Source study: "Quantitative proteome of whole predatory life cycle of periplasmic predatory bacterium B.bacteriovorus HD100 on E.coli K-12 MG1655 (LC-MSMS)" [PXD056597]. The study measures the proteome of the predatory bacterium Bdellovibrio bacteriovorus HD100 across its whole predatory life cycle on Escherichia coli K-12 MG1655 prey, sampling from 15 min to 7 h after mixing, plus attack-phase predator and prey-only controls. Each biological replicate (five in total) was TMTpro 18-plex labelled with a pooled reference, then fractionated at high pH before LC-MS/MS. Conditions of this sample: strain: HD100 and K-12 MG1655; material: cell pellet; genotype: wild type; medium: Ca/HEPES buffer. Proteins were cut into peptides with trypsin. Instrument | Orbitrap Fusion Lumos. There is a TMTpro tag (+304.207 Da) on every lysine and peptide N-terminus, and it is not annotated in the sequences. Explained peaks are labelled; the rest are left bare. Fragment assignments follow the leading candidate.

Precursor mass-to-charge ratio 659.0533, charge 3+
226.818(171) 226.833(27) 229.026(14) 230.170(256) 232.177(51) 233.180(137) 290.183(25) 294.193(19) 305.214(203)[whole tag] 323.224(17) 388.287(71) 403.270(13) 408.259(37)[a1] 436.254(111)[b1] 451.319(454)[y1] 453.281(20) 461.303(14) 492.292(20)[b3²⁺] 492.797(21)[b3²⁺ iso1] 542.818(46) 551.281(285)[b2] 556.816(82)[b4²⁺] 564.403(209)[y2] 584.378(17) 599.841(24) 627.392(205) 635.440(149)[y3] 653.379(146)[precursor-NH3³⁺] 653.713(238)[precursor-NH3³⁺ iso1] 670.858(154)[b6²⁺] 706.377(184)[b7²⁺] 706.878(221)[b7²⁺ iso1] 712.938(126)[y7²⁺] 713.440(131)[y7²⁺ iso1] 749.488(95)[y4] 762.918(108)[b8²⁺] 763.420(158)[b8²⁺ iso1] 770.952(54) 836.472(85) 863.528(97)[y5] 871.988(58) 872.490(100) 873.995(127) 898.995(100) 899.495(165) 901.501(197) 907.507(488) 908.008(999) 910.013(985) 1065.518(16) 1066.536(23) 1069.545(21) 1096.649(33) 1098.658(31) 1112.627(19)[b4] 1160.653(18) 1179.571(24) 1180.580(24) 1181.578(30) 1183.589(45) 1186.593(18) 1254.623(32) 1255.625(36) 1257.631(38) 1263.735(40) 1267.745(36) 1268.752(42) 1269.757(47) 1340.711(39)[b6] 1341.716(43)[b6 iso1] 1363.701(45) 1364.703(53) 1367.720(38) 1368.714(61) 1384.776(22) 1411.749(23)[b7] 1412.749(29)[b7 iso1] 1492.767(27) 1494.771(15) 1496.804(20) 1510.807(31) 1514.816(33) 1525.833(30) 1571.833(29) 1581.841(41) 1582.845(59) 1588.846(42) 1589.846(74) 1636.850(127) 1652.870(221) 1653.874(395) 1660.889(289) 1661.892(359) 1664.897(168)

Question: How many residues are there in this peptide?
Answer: It contains 9 residues.

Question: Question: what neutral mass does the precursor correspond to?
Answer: With 1.00728 as the proton mass, (m/z − 1.00728) × 3 = 1974.138 Da.

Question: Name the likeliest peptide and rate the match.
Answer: MDKENNALK (confidence 0.99)

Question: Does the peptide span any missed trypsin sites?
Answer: 1, on the C-terminal side of K3.

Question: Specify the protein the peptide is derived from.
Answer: Glycine dehydrogenase (decarboxylating) (gcvP, Q6MPZ6), residues 887 to 895.

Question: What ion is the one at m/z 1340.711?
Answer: m/z 1340.711 is assigned as b6, that is, the first 6 residues (MDKENN), charge 1+.

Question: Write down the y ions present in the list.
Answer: y1, y2, y3, y4, y5 and y7.